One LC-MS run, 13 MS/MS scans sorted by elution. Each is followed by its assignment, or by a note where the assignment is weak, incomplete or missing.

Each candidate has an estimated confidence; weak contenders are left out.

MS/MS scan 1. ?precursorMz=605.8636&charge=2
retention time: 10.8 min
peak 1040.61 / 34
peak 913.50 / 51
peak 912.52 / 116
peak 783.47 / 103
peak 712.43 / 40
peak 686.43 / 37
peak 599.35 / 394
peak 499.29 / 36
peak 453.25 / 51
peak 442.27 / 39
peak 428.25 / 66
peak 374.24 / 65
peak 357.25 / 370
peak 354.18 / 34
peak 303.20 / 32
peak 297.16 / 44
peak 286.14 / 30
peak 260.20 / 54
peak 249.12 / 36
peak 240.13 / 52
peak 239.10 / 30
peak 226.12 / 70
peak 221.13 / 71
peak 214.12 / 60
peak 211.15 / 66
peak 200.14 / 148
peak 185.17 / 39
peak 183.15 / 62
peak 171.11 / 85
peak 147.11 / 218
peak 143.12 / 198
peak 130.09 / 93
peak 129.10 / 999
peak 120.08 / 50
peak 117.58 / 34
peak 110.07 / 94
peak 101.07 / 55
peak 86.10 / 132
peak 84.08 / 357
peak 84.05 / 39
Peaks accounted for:
y6+	712.43
y7+	783.47
y8+	912.52
b4+	428.25
b5+	499.29
imm(E-H2O)	84.05
imm(K-NH3)	84.08
imm(L/I)	86.10
Top candidate: LKGEAPLVLDR, tentative, 40%
Observed mass: 1209.713 Da

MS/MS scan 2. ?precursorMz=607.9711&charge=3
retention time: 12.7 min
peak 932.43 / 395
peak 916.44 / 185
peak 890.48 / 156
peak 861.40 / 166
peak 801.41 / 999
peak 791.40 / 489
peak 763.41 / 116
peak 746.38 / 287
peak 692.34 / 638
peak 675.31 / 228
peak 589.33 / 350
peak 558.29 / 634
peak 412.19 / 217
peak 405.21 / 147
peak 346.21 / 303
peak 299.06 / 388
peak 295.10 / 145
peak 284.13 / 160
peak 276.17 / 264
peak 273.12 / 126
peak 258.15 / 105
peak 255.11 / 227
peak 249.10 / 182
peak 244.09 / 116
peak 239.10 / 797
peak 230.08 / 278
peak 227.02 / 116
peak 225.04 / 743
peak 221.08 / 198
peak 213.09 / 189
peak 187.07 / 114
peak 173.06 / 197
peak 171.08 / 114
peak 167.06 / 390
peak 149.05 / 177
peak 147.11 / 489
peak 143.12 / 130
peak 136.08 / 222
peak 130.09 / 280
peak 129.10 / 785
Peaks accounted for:
y1+	147.11
y3+	346.21
y5+	558.29
y7+	746.38
y8+	861.40
y9+	932.43
b7+	692.34
b8+	791.40
b9+	890.48
y1-H2O+	129.10
y1-NH3+	130.09
y2-NH3+	258.15
b7-NH3+	675.31
a8+	763.41
int(PDA)	284.13
int(PDAQ)	412.19
imm(Y)	136.08
Top candidate: KYAASGNVVADSTPDAQK, fairly confident, 90%
Share of listed intensity explained: 46%
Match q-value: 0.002
Protein: Putative TonB-dependent receptor (NITMOv2_0554, A0A0K2G7T3)
Position in protein: 759-776
Observed mass: 1820.891 Da

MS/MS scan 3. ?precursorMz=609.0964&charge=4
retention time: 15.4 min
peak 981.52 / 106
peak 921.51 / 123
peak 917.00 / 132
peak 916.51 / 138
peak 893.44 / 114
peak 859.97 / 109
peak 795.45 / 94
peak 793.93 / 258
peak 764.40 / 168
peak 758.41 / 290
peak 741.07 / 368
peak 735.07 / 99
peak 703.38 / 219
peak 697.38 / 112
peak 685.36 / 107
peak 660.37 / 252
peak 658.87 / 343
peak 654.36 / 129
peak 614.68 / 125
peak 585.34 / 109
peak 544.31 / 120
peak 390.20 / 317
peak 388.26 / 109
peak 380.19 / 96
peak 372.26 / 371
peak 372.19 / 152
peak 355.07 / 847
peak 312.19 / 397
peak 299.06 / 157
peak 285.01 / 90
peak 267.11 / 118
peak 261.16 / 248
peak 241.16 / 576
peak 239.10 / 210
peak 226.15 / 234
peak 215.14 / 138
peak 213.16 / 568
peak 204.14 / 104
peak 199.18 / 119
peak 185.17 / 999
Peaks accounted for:
y2+	204.14
y3+	261.16
y4+	390.20
y17++	921.51
y17+++	614.68
y18+++	660.37
y19+++	703.38
y20+++	741.07
b2+	213.16
y4-H2O+	372.19
y18-NH3++	981.52
a2+	185.17
int(IEH)	380.19
Top candidate: VIIEHTGQTLRPRVSIKDEGGK, fairly confident, 90%
Share of listed intensity explained: 39%
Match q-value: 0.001
Protein: DNA-directed RNA polymerase subunit beta' (rpoC, A0A0K2G9J9)
Position in protein: 1054-1075
Observed mass: 2432.356 Da

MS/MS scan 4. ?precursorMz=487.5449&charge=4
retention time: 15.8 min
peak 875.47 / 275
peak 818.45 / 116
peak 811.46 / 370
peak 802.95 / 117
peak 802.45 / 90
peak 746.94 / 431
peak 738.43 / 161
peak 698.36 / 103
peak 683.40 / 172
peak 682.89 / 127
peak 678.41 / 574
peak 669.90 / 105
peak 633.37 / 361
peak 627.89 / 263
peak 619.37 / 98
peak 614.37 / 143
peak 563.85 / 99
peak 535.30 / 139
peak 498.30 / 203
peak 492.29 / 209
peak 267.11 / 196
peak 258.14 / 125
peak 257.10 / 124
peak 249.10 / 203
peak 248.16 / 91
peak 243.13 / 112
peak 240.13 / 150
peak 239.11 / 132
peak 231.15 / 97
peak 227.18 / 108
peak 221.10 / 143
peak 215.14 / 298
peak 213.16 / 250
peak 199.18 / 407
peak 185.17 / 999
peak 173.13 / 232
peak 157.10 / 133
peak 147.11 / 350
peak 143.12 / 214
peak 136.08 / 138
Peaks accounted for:
y1+	147.11
y11++	627.89
y12++	678.41
y13++	746.94
y13+++	498.30
y14++	811.46
b2+	213.16
y4-NH3++	215.14
y11-NH3++	619.37
y12-NH3++	669.90
y13-NH3++	738.43
y14-H2O++	802.45
y14-NH3++	802.95
a2+	185.17
int(II-CO)	199.18
int(HT-H2O)	221.10
int(II)	227.18
int(HT)	239.11
int(IE)	243.13
int(EH-H2O)	249.10
int(EH)	267.11
Top candidate: VIIEHTGQTLRPRVSIK, fairly confident, 90%
Share of listed intensity explained: 65%
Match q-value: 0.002
Protein: DNA-directed RNA polymerase subunit beta' (rpoC, A0A0K2G9J9)
Position in protein: 1054-1070
Observed mass: 1946.150 Da

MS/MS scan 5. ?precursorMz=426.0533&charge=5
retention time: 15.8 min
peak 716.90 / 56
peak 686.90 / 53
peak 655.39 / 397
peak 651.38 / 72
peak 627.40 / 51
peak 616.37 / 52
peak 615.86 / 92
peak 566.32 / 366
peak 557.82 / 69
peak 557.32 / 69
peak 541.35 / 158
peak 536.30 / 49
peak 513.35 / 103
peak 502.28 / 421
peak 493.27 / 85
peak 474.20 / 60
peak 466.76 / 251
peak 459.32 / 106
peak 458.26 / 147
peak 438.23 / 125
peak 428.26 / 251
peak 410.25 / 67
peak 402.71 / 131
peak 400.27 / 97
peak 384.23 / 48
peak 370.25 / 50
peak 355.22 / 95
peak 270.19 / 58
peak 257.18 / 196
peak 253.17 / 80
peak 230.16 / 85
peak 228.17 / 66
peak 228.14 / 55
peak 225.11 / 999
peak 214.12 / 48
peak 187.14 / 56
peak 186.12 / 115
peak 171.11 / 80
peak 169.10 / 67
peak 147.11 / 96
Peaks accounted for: no ion series assigned
Top candidate: unassigned
Observed mass: 2125.230 Da

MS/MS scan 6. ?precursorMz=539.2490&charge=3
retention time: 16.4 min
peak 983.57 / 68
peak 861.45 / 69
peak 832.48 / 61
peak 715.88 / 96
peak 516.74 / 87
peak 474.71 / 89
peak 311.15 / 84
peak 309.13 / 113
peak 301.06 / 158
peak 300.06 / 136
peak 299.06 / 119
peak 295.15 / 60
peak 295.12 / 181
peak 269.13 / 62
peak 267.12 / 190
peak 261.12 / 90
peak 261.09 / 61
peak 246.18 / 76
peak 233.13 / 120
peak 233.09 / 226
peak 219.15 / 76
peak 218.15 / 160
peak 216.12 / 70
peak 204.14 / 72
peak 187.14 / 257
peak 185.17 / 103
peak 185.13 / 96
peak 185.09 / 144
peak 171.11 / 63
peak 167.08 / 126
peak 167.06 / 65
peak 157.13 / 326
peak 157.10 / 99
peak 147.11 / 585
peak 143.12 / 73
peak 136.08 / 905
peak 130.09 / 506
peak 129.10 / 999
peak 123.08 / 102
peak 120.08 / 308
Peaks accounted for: no ion series assigned
Top candidate: not identified
Observed mass: 1614.725 Da

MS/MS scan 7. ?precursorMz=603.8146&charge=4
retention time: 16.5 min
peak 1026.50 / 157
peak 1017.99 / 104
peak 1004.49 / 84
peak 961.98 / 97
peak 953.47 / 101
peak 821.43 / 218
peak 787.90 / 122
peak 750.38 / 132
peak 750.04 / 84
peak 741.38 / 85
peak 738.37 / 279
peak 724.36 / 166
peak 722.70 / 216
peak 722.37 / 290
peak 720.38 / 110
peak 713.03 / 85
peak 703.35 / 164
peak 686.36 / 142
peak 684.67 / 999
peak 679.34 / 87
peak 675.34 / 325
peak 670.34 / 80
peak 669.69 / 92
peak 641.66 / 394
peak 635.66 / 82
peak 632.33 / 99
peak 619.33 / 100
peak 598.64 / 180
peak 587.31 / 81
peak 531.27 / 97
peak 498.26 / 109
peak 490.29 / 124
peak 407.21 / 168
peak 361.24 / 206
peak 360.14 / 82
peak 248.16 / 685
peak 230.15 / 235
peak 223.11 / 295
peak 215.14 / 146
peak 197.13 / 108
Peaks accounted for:
y2+	248.16
y3+	361.24
y4+	490.29
y5+	619.33
y6+	720.38
y7+	821.43
b3+	407.21
b14+++	498.26
b15+++	531.27
b17+++	598.64
b18++	961.98
b18+++	641.66
b19++	1026.50
b19+++	684.67
b20+++	722.37
y2-H2O+	230.15
y6-NH3+	703.35
b14-NH3++	738.37
b15-NH3++	787.90
b18-NH3++	953.47
b19-NH3++	1017.99
a2+	223.11
int(LT-H2O)	197.13
int(LT)	215.14
int(TEE)	360.14
Top candidate: SYRPTSAGRRGMTAVTTEELTK, fairly confident, 90%
Share of listed intensity explained: 75%
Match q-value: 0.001
Protein: Large ribosomal subunit protein uL2 (rplB, A0A0K2GAK5)
Position in protein: 5-26
Observed mass: 2411.229 Da

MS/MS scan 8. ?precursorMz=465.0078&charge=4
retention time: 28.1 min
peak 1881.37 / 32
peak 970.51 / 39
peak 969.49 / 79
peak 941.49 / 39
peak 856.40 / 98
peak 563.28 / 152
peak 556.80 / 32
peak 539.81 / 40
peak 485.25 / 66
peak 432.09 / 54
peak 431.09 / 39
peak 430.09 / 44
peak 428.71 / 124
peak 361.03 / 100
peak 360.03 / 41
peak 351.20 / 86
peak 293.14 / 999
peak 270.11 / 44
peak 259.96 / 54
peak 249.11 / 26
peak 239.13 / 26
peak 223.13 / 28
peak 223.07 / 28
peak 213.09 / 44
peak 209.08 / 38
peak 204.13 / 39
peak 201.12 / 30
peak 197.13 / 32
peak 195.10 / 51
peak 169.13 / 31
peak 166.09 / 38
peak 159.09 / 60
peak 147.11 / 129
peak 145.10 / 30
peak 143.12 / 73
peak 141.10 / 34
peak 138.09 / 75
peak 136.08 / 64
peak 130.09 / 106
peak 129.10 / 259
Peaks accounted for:
y1+	147.11
y3+	351.20
y5+	563.28
b8+	856.40
b8++	428.71
b9+	969.49
b9++	485.25
y1-H2O+	129.10
y1-NH3+	130.09
a9+	941.49
int(PDG)	270.11
Top candidate: AHDRFGTAIVLLPDGFK, fairly confident, 90%
Share of listed intensity explained: 35%
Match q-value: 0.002
Protein: CBS domain-containing protein (NITMOv2_1028, A0A0K2G9D0)
Position in protein: 529-545
Observed mass: 1856.002 Da

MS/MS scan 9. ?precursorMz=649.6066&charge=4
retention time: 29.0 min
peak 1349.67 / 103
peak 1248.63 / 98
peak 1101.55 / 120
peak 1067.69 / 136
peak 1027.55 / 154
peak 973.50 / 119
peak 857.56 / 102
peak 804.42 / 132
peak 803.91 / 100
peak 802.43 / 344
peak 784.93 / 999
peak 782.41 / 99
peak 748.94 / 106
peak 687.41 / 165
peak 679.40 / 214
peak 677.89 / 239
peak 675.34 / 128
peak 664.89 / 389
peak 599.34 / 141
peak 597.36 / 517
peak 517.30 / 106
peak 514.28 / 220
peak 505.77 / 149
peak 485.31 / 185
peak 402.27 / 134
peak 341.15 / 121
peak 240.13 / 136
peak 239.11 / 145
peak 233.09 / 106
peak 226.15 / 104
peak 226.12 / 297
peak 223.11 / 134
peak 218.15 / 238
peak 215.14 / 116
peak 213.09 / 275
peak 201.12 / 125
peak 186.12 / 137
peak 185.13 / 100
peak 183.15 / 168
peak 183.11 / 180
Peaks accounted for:
y2+	218.15
y4+	402.27
y5+	517.30
y7+	687.41
y8+	802.43
y10+	1027.55
y10++	514.28
b11++	597.36
b14++	784.93
y2-NH3+	201.12
y10-NH3++	505.77
int(IA)	185.13
int(PD)	213.09
int(PQ)	226.12
int(DPQ)	341.15
Top candidate: VDVIRRGIAVNYPDPQDGLDALAK, fairly confident, 90%
Share of listed intensity explained: 52%
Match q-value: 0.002
Protein: Nicotinate-nucleotide--dimethylbenzimidazole phosphoribosyltransferase (cobT, A0A0K2GBR3)
Position in protein: 215-238
Observed mass: 2594.397 Da

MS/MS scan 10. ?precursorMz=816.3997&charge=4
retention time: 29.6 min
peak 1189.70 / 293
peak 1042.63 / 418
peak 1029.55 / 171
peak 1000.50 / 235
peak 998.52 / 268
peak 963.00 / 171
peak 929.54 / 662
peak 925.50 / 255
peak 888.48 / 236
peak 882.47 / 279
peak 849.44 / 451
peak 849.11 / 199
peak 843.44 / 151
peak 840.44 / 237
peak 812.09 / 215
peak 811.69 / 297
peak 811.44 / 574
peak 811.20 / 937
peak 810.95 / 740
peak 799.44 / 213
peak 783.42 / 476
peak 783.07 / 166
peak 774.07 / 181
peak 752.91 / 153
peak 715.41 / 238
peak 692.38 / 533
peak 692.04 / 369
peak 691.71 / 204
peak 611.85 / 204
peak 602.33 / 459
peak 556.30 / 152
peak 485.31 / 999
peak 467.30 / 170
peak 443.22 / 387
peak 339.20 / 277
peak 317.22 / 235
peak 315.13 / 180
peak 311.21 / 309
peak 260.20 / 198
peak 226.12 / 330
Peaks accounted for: no ion series assigned
Top candidate: unidentified
Observed mass: 3261.570 Da

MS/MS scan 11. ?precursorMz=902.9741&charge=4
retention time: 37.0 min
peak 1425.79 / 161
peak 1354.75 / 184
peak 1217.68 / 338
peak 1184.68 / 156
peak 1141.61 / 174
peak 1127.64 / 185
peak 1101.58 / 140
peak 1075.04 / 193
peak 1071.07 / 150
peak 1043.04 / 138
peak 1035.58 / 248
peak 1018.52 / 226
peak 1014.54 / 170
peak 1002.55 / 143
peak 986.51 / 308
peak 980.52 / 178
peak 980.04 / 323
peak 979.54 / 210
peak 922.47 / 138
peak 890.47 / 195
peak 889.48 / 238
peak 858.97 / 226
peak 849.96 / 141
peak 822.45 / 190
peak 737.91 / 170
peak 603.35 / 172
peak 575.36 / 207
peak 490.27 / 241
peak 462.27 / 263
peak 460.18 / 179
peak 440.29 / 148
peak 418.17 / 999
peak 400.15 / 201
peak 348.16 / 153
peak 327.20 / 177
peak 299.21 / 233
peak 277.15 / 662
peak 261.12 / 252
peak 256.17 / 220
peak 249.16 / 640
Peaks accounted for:
y6+++	249.16
y12+	1217.68
y13+	1354.75
y14+	1425.79
y16++	822.45
y19++	980.04
b2+	277.15
b5+	490.27
b6+	603.35
a5+	462.27
a6+	575.36
int(VGGL)	327.20
int(PYS)	348.16
Top candidate: IYVGGLPYSTTEQQLSDLFAAHGSVASARIITDK, fairly confident, 90%
Share of listed intensity explained: 38%
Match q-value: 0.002
Protein: Putative RNA-binding protein RbpA (rbpA, A0A0K2GGK5)
Position in protein: 5-38
Observed mass: 3607.867 Da

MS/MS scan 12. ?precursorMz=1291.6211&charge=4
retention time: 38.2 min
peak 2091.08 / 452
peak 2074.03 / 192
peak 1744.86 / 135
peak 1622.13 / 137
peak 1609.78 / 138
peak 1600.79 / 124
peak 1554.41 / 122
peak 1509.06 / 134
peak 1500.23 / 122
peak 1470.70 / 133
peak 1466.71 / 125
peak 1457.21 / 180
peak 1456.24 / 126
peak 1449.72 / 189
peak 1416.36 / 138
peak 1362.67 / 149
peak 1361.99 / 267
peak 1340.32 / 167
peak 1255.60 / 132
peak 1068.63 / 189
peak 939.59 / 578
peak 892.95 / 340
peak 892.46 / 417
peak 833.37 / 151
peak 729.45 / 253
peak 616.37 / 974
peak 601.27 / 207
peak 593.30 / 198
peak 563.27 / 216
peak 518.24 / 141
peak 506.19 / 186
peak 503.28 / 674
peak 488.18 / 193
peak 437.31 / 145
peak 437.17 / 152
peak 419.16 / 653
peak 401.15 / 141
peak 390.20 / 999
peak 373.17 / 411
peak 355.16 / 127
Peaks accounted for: no ion series assigned
Top candidate: unidentified
Observed mass: 5162.455 Da

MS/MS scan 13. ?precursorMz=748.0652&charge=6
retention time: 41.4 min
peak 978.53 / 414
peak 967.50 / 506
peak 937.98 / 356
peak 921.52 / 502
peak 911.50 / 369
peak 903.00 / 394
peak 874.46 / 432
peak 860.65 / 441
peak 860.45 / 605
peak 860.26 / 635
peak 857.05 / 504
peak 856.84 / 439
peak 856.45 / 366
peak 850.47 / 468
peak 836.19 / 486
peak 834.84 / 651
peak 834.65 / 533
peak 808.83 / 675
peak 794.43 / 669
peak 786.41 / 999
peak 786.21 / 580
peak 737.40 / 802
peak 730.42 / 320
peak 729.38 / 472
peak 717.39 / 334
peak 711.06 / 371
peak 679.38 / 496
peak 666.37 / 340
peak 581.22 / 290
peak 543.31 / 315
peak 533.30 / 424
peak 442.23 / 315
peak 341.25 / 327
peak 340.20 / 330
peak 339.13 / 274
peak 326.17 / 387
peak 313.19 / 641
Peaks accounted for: no ion series assigned
Top candidate: no reliable match
Observed mass: 4482.348 Da

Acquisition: Organism(s): Nitrospira moscoviensis. The sample: strain: M-1; genome: NZ_CP011801.1; material: cells; medium: NOB mineral salts medium with nitrite; setting: membrane bioreactor, steady state; extract: membrane protein fraction (DDM solubilised). Proteins were cut into peptides with trypsin. Spectrometer: Q Exactive.